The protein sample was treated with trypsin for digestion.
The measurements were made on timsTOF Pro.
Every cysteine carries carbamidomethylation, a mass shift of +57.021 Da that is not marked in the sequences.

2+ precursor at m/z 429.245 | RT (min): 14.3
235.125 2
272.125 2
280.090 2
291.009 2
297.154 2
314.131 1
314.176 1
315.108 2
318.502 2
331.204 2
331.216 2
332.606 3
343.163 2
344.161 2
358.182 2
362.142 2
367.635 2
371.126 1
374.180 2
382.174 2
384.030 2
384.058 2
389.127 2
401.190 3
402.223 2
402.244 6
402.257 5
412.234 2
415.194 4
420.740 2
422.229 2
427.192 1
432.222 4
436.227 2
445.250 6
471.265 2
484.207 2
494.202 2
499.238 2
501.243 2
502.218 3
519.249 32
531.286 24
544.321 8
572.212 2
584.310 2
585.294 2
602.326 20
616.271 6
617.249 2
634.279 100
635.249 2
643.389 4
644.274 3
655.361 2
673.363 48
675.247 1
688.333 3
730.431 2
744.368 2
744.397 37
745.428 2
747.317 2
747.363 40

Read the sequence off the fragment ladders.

Converting the precursor at m/z 429.245 (2+) to neutral mass gives 856.475 Da.

y series, read from the C-terminus, beginning at water plus a proton (19.018):
y? 331.204: +312.186 = a mass that would fit R + R
y? 402.244: +71.040 = A
y? 531.286: +129.042 = E
y? 602.326: +71.040 = A
y? 673.363: +71.037 = A
y? 744.397: +71.034 = A
From the last y ion to the whole peptide (MH+): 113.09 = L/I

The steps fix LAAAEA<gap 312.186>, where a mass stands for residues that they leave open. I and L are not distinguished.

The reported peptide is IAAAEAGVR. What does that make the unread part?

The gap of 312.186 is GVR, calculated 312.191.
Calculated mass 856.477 Da; observed 856.475 Da.

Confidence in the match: 99%
Ions assigned:
mz,ion
272.125,internal-AAE
331.204,y3+
402.244,y4+
420.740,parent-NH3++
531.286,y5+
584.310,b7+
585.294,y6-NH3+
602.326,y6+
655.361,y7-H2O+
673.363,y7+
744.397,y8+